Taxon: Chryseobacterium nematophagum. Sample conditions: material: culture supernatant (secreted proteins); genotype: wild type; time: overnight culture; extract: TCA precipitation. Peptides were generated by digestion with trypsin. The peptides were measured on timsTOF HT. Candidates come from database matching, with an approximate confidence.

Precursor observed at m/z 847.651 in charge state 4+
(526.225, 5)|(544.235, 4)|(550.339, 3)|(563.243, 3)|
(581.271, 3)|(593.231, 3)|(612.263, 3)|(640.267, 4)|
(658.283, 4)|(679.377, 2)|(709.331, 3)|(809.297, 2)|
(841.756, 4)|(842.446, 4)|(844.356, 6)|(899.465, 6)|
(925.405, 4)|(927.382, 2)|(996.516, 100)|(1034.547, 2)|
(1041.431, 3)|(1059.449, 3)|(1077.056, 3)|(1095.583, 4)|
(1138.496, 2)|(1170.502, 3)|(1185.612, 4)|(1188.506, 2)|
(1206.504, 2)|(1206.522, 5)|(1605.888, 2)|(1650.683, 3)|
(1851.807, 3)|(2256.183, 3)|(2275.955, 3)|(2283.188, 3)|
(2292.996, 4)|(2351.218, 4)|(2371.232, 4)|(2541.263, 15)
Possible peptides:
1. ETQNANWTNFYSNIQGFNYVPGYEYVLR (very likely)
Modifications: none
Explained intensity: 69%
Bonds covered: 11 of 27
Species: Chryseobacterium nematophagum
Assigned peaks:
(526.225, 5) "b5-H2O"|(544.235, 4) "b5"|(550.339, 3) "y4"|(563.243, 3) "?"|
(581.271, 3) "?"|(593.231, 3) "?"|(612.263, 3) "?"|(640.267, 4) "b6-H2O"|
(658.283, 4) "b6"|(679.377, 2) "y5"|(709.331, 3) "?"|(809.297, 2) "?"|
(841.756, 4) "?"|(842.446, 4) "y6"|(844.356, 6) "b7"|(899.465, 6) "y7"|
(925.405, 4) "?"|(927.382, 2) "b8-H2O"|(996.516, 100) "y8"|(1034.547, 2) "?"|
(1041.431, 3) "b9-H2O"|(1059.449, 3) "b9"|(1077.056, 3) "?"|(1095.583, 4) "y9"|
(1138.496, 2) "?"|(1170.502, 3) "?"|(1185.612, 4) "?"|(1188.506, 2) "b10-H2O"|
(1206.504, 2) "?"|(1206.522, 5) "b10"|(1605.888, 2) "?"|(1650.683, 3) "?"|
(1851.807, 3) "b16-NH3"|(2256.183, 3) "?"|(2275.955, 3) "b19-NH3"|(2283.188, 3) "?"|
(2292.996, 4) "b19"|(2351.218, 4) "?"|(2371.232, 4) "?"|(2541.263, 15) "?"